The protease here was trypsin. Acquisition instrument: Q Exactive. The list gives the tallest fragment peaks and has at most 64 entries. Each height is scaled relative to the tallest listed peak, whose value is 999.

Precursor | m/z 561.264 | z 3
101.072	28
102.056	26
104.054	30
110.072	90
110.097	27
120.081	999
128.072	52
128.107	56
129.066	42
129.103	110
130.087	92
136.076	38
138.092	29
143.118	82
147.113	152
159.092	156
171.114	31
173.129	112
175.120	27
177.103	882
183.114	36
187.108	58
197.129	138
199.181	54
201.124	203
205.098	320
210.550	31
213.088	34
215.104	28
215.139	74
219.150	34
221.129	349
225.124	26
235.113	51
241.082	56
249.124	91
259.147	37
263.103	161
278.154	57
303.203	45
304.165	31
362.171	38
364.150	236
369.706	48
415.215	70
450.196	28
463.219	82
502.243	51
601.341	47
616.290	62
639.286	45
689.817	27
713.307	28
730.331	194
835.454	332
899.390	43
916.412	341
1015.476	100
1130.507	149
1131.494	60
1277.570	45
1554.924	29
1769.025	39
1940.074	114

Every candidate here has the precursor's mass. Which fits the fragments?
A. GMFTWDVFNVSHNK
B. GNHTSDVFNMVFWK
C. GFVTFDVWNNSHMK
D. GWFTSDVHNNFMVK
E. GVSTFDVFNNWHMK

Option C, GFVTFDVWNNSHMK. Counting the matched b and y ions gives 1 for A, 1 for B, 14 for C, 1 for D and 3 for E.

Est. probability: 99%
Explained peaks: imm(M) = 104.054 | imm(H) = 110.072 | imm(F) = 120.081 | y1-H2O = 129.103 | y1-NH3 = 130.087 | y1 = 147.113 | imm(W) = 159.092 | int(VT-CO) = 173.129 | a2 = 177.103 | int(VT-H2O) = 183.114 | int(DV-CO) = 187.108 | int(VT) = 201.124 | b2 = 205.098 | int(DV) = 215.104 | int(TF-CO) = 221.129 | int(TF) = 249.124 | int(FD) = 263.103 | y2 = 278.154 | b3 = 304.165 | int(FDV) = 362.171 | int(TFD) = 364.150 | y3 = 415.215 | y7-NH3^2 = 450.196 | int(VTFD) = 463.219 | y4 = 502.243 | y5 = 616.290 | y10^2 = 639.286 | y11^2 = 689.817 | y6-NH3 = 713.307 | y6 = 730.331 | y7-NH3 = 899.390 | y7 = 916.412 | y8 = 1015.476 | y9 = 1130.507 | y10 = 1277.570